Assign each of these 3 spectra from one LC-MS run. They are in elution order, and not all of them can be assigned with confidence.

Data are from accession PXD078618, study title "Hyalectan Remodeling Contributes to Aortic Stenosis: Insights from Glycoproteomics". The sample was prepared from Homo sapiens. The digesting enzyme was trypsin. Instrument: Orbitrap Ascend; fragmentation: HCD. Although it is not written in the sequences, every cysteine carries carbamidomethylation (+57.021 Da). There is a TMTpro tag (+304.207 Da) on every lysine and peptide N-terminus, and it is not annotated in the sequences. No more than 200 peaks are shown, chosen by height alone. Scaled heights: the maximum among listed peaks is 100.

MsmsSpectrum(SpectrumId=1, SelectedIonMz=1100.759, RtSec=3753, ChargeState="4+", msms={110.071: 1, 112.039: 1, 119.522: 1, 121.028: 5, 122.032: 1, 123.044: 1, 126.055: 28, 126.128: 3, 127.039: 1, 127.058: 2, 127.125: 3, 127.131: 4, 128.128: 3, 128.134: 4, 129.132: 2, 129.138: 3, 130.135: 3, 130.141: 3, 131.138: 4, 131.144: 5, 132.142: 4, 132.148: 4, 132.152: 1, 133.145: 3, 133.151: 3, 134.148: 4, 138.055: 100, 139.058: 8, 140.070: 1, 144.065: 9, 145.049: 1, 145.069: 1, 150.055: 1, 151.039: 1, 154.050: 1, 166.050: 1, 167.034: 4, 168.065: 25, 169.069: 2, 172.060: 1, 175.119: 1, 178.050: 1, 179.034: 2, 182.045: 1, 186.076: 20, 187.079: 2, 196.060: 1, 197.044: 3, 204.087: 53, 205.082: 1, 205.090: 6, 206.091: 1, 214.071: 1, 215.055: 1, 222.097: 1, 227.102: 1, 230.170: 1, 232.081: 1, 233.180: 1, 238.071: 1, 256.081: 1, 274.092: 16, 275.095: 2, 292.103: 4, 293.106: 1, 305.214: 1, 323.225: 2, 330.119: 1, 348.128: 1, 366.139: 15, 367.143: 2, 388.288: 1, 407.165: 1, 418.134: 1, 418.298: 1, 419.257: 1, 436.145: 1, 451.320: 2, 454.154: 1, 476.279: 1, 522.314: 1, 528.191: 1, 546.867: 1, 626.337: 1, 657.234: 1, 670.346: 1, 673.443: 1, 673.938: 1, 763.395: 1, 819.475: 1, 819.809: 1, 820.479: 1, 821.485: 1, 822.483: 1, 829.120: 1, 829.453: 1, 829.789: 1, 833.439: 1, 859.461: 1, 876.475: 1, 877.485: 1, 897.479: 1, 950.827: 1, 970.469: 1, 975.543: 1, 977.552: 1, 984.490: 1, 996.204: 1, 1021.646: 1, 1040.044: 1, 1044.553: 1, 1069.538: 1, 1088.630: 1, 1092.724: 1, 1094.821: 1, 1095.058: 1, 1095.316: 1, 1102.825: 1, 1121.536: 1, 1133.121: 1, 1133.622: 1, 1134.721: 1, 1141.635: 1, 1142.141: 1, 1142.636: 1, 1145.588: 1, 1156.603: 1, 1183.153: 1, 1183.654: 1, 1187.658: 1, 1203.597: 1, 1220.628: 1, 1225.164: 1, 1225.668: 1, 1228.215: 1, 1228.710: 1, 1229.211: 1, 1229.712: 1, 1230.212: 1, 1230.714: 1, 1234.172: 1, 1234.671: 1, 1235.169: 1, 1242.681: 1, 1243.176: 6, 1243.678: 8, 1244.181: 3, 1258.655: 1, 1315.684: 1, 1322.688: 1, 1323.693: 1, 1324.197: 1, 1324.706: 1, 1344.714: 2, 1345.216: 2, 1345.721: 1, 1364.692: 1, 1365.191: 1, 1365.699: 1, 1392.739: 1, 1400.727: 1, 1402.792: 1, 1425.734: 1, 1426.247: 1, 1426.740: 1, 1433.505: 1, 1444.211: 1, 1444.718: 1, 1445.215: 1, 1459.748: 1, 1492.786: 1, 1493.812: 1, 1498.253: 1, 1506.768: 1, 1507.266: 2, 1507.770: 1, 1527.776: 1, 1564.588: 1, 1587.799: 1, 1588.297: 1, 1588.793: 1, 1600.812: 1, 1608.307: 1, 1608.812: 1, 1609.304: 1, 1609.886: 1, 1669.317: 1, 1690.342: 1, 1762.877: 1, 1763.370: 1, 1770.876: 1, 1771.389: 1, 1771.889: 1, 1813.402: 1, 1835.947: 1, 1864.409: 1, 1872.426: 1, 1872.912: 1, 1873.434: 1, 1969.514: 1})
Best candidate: unassigned

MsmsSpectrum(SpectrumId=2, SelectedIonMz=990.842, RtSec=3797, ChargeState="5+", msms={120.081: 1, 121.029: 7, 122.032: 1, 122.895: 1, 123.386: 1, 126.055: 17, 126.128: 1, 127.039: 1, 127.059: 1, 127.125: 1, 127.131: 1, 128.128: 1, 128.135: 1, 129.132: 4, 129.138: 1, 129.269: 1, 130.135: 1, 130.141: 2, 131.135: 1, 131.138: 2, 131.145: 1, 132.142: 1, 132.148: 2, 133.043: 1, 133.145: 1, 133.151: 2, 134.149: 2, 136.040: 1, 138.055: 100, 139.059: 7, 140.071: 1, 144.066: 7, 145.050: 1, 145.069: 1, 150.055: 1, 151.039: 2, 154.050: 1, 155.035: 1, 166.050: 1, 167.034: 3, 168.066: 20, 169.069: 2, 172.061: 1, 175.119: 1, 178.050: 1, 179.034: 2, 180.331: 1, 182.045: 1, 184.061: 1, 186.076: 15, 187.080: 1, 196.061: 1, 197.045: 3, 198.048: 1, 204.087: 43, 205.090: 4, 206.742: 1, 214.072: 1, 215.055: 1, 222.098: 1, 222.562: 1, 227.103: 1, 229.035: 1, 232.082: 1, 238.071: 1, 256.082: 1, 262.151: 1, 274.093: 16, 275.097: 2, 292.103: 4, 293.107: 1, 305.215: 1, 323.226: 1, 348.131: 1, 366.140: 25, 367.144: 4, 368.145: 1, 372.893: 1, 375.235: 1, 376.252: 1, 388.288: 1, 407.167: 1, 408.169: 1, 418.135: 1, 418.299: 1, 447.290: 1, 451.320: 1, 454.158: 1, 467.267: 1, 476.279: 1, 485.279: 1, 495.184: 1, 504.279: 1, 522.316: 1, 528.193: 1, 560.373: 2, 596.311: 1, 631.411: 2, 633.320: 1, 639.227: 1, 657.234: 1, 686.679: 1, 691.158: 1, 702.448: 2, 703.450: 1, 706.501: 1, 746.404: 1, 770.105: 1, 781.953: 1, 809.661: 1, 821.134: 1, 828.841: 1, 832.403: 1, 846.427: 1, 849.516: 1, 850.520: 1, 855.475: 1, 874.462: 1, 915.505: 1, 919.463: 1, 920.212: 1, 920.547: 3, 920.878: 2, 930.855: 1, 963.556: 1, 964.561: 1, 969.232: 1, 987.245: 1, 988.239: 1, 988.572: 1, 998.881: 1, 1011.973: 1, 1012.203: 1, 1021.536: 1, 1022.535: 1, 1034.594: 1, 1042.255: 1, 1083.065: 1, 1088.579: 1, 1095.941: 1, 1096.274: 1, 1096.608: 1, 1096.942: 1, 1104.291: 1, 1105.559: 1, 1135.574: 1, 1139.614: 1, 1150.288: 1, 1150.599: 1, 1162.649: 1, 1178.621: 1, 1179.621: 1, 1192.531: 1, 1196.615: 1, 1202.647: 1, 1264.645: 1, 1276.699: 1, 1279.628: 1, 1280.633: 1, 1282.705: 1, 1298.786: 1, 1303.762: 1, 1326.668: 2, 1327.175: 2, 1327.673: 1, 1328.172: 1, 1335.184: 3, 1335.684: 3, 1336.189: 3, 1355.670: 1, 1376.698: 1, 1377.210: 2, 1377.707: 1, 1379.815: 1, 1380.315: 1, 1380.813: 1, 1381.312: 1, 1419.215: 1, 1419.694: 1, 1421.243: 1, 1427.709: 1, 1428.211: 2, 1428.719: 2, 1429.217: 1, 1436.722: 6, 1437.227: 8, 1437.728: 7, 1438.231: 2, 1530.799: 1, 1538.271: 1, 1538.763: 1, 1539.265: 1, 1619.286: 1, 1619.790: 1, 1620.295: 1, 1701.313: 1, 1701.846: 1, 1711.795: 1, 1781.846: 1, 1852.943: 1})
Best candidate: not identified

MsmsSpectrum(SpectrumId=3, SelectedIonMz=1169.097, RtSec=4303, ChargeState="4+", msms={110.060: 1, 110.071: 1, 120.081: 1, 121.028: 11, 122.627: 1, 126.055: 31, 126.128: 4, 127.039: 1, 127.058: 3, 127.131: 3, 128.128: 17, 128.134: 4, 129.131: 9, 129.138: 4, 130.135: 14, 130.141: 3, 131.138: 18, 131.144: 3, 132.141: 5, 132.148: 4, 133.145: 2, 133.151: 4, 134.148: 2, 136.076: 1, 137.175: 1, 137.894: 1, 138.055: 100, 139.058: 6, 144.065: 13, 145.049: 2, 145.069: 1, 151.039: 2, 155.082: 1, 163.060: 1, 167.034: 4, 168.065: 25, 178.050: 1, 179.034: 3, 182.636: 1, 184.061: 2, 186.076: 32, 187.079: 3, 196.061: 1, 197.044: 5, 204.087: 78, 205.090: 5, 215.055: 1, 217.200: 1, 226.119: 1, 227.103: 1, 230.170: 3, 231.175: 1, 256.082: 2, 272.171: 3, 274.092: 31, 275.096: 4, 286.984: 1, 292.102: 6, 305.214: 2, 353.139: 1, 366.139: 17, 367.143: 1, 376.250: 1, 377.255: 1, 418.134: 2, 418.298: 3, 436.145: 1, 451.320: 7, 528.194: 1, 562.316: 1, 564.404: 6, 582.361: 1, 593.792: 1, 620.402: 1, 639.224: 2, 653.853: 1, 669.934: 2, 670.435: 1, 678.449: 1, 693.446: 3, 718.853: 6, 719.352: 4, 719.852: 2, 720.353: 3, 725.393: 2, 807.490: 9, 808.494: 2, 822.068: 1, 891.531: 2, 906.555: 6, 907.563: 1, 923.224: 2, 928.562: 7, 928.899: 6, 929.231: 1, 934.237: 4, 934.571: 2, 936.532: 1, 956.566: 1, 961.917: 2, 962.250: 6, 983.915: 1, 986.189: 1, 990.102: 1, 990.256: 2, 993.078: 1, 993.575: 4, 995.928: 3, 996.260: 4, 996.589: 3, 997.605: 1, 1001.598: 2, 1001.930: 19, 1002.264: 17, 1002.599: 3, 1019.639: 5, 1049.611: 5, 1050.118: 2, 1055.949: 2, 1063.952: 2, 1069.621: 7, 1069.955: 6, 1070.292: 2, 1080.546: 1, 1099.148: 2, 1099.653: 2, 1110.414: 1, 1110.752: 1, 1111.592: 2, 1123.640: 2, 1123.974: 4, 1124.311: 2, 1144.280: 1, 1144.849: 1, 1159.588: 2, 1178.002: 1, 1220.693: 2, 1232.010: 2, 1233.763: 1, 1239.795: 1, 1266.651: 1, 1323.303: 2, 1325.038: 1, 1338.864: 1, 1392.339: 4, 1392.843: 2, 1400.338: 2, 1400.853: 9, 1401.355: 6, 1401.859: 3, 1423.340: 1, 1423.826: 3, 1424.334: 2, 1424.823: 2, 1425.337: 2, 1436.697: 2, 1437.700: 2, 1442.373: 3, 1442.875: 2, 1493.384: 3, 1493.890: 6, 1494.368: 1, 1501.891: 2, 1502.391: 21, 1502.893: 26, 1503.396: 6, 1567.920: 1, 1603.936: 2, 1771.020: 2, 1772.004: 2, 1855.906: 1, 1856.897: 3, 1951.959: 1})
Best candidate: IFLKEVN(HexNAc3Hex6NeuAc1)DTLLVNELK (confidence 90%)
Peak annotations:
m/z 126.13: tag reporter
m/z 127.13: tag reporter
m/z 128.13: tag reporter
m/z 128.13: tag reporter
m/z 129.13: tag reporter
m/z 129.14: tag reporter
m/z 130.14: tag reporter
m/z 130.14: tag reporter
m/z 131.14: tag reporter
m/z 131.14: tag reporter
m/z 132.14: tag reporter
m/z 132.15: tag reporter
m/z 133.15: tag reporter
m/z 133.15: tag reporter
m/z 134.15: tag reporter
m/z 138.06: ox HexNAc fragment
m/z 139.06: ox HexNAc fragment 13C
m/z 144.07: ox HexNAc fragment
m/z 145.07: ox HexNAc fragment 13C
m/z 168.07: ox HexNAc-2H2O
m/z 186.08: ox HexNAc-H2O
m/z 187.08: ox HexNAc-H2O 13C
m/z 204.09: ox HexNAc
m/z 205.09: ox HexNAc 13C
m/z 274.09: ox NeuAc-H2O
m/z 275.10: ox NeuAc-H2O 13C
m/z 292.10: ox NeuAc
m/z 305.21: intact tag
m/z 366.14: ox HexHexNAc
m/z 367.14: ox HexHexNAc 13C
m/z 418.30: b1
m/z 451.32: y1
m/z 564.40: y2
m/z 620.40: b5^2+
m/z 669.93: b6^2+
m/z 670.44: b6^2+ 13C
m/z 678.45: b3
m/z 693.45: y3
m/z 807.49: y4
m/z 808.49: y4 13C
m/z 891.53: b10^2+
m/z 906.56: y5
m/z 907.56: y5 13C
m/z 934.24: Y0^3+
m/z 934.57: Y0^3+ 13C
m/z 997.61: b12^2+
m/z 1001.93: Y1^3+
m/z 1002.26: Y1^3+ 13C
m/z 1002.60: Y1^3+ 13C2
m/z 1019.64: y6
m/z 1069.62: Y2^3+
m/z 1069.96: Y2^3+ 13C
m/z 1070.29: Y2^3+ 13C2
m/z 1123.64: Y3^3+
m/z 1123.97: Y3^3+ 13C
m/z 1124.31: Y3^3+ 13C2
m/z 1233.76: y8
m/z 1239.80: b5
m/z 1338.86: b6
m/z 1400.85: Y0^2+
m/z 1401.36: Y0^2+ 13C
m/z 1401.86: Y0^2+ 13C2
m/z 1502.39: Y1^2+
m/z 1502.89: Y1^2+ 13C
m/z 1503.40: Y1^2+ 13C2
m/z 1567.92: b8
m/z 1603.94: Y2^2+